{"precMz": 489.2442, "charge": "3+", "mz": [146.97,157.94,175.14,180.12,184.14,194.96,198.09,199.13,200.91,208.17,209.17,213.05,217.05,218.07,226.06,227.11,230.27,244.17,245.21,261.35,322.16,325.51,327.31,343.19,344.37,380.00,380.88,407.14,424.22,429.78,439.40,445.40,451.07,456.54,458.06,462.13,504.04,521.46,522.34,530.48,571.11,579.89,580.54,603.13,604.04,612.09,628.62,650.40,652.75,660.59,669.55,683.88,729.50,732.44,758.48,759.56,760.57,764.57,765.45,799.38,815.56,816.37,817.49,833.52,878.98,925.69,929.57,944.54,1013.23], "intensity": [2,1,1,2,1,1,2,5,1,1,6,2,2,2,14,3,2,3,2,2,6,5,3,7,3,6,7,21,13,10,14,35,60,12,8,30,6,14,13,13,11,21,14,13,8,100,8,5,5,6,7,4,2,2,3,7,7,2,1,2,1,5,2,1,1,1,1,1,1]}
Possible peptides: {"DKSEELNKDIM[Oxidation]K": "99%"}
Mods: oxidation on M11
Molecular formula: C60H104N16O24S
Calculated monoisotopic mass: 1464.7130 Da
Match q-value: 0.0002
Taxon: Bacillus subtilis
Measured neutral mass: 1464.711 Da
Ions assigned:
m/z 407.14: y3
m/z 650.40: y5
m/z 439.40: y7++
m/z 612.09: y10++
m/z 451.07: y11+++
m/z 244.17: b2
m/z 816.37: b7
m/z 530.48: b9++
m/z 660.59: b11++
m/z 226.06: b2-H2O
m/z 571.11: b5-H2O
m/z 521.46: b9-H2O++
m/z 603.13: y10-H2O++ or y10-NH3++
m/z 817.49: b7 M+1

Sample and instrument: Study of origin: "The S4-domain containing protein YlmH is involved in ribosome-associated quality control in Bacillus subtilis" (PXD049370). The sample under study is from Bacillus subtilis subsp. subtilis str. 168. The study looks for new ribosome rescue factors in Bacillus subtilis and identifies YlmH as a ribosome-associated quality control factor. Proteomics of anti-FLAG pull-downs (YlmH-FLAG, other tagged proteins and an untagged control) confirmed that YlmH co-purifies with 50S ribosomal subunit proteins. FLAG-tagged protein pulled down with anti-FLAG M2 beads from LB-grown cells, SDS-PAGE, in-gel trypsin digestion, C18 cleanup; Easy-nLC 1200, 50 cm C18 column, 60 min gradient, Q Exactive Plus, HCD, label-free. Experimental condition: strain: 168; material: cells; medium: LB; extract: anti-FLAG affinity pull-down, in-gel tryptic digest. Protease: trypsin. Instrument | Q Exactive Plus. Fragment tolerance: 0.5 m/z.